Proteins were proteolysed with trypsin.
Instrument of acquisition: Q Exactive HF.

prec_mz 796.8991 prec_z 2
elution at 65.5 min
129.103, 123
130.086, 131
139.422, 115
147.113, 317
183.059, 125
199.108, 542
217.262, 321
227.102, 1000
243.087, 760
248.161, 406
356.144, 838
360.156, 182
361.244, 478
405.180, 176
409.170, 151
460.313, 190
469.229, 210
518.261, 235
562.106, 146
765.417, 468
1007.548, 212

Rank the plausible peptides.
[Gln->pyro-Glu]-QFTPEEISSMVLTK
P(correct): 0.99

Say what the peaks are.
y1-H2O+ = 129.103, y1-NH3+ = 130.086, y1+ = 147.113, y2+ = 248.161, PEE internal = 356.144, b3+ = 360.156, y3+ = 361.244, SSMV internal = 405.180, y4+ = 460.313, PEEI internal = 469.229, y7+ = 765.417, y9+ = 1007.548